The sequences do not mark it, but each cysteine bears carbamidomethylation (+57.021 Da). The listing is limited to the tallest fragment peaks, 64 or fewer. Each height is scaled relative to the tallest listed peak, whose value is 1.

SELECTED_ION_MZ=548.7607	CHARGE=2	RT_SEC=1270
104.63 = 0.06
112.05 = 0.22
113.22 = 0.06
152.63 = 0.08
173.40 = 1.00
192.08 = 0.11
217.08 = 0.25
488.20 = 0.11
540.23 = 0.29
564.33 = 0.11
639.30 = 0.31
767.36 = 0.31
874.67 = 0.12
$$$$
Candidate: SELQVAM[Oxidation]M[Oxidation]R
Confidence: secure, 99%
PTMs: oxidation on M7 and oxidation on M8
Theoretical neutral mass: 1095.5053 Da
Share of listed intensity explained: 38%
Bond coverage: 4 of 8
From protein: Succinate dehydrogenase flavoprotein subunit (sdhA, A0A0D8FVX5)
Location: 458-466
Precursor neutral mass: 1095.507 Da
Residues whose order the peaks leave open: S1-E2, A6-R9
Annotated peaks: {"540.23": "y4", "639.30": "y5", "767.36": "y6", "217.08": "b2"}

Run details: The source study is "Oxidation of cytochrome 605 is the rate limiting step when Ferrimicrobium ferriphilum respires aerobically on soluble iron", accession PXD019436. The sample was sourced from Ferrimicrobium acidiphilum DSM 19497. Experimental condition: run type: fraction series; strain: DSM 19497; material: cells; fraction: basic reverse phase fraction 07. Peptides were generated by digestion with trypsin. Fragment spectra were generated by HCD and measured on Orbitrap Fusion.